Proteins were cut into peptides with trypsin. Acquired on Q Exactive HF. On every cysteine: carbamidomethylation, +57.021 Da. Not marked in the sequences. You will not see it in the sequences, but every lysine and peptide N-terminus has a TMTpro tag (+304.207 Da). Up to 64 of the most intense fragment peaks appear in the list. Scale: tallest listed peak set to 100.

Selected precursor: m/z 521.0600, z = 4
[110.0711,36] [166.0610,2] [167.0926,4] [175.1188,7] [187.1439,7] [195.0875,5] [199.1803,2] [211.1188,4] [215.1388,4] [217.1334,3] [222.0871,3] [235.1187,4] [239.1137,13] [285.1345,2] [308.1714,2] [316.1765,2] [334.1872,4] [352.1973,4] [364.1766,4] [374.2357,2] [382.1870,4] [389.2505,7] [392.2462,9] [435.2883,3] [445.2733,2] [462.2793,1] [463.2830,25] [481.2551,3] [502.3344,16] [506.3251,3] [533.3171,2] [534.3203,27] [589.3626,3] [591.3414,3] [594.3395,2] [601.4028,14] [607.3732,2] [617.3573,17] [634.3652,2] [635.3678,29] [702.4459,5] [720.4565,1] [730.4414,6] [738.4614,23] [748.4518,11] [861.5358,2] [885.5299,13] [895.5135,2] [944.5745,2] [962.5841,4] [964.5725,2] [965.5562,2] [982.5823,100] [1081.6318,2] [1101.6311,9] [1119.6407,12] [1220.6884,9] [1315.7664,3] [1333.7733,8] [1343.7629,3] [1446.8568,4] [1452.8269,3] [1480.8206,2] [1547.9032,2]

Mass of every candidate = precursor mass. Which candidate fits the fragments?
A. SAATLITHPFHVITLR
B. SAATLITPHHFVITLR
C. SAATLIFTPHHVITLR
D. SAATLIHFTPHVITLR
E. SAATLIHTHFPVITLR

A, SAATLITHPFHVITLR. How many b and y ions does each candidate match? 21 for A, 18 for B, 17 for C, 17 for D and 16 for E.

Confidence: secure
Marked peaks:
110.0711  Imm-H
175.1188  y1
187.1439  internal-TL-CO
211.1188  internal-TH-CO
215.1388  internal-TL
235.1187  internal-HP
239.1137  internal-TH
285.1345  internal-FH
334.1872  internal-ITH-H2O
352.1973  internal-ITH
382.1870  internal-HPF
389.2505  y3
392.2462  b1
435.2883  a2
445.2733  b2-H2O
463.2830  b2
481.2551  internal-PFHV
502.3344  y4
506.3251  a3
534.3203  b3
594.3395  internal-PFHVI
601.4028  y5
607.3732  a4
617.3573  b4-H2O
635.3678  b4
720.4565  y6-H2O
730.4414  b5-H2O
738.4614  y6
748.4518  b5
861.5358  b6
885.5299  y7
944.5745  b7-H2O
962.5841  b7
964.5725  y8-H2O
965.5562  y8-NH3
982.5823  y8
1081.6318  b8-H2O
1101.6311  y9-H2O
1119.6407  y9
1220.6884  y10
1315.7664  y11-H2O
1333.7733  y11
1343.7629  b10
1446.8568  y12
1452.8269  a11
1480.8206  b11
1547.9032  y13